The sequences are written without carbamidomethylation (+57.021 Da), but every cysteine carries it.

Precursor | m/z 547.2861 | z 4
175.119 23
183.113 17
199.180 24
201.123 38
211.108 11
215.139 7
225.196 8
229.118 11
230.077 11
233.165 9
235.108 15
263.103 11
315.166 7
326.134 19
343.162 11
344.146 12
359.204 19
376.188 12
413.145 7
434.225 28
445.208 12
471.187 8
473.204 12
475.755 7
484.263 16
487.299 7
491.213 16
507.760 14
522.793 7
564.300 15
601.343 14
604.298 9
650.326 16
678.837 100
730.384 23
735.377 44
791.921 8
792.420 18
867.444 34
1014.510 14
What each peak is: 175.119 = y(1) | 201.123 = a(2) | 211.108 = b(2)-H2O | 229.118 = b(2) | 230.077 = int(GGD) | 235.108 = int(DF-CO) | 263.103 = int(DF) | 326.134 = b(3)-H2O | 343.162 = int(LGGD) | 344.146 = b(3) | 359.204 = y(3) | 376.188 = int(DFI) | 434.225 = y(7)²⁺ | 473.204 = b(4)-H2O | 487.299 = y(4) | 491.213 = b(4) | 507.760 = y(8)²⁺ | 564.300 = y(9)²⁺ | 601.343 = y(5) | 604.298 = b(5) | 650.326 = y(11)²⁺ | 678.837 = y(12)²⁺ | 730.384 = y(6) | 735.377 = y(13)²⁺ | 791.921 = y(14)²⁺ | 867.444 = y(7) | 1014.510 = y(8)
Possible sequences:
* EVDFILLGGDLFHENKPSR (confident)
Modifications: none
Formula: C99H152N26O30
Calculated monoisotopic mass: 2185.1168 Da
Precursor error: -0.7 ppm
Backbone bonds with an ion: 15 of 18
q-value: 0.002
Protein's organism: Homo sapiens
Precursor neutral mass: 2185.115 Da
Termini: one end was not made by the enzyme
Order not shown by the fragments: E1-V2, G9-D10, P17-S18

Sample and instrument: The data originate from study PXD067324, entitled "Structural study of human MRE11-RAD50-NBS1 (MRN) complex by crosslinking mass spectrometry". Material from Homo sapiens was analysed. Crosslinking mass spectrometry of purified recombinant human MRE11-RAD50-NBS1 (MRN) complex bound to DNA in the presence of ATM, to support cryo-EM structural models of DNA end sensing. One crosslinked gel sample was injected twice with two stepped collision energy settings. The enzyme used for digestion was trypsin. Acquisition was done on Orbitrap Exploris 480. Note that fragments of known charge are reported as if singly charged.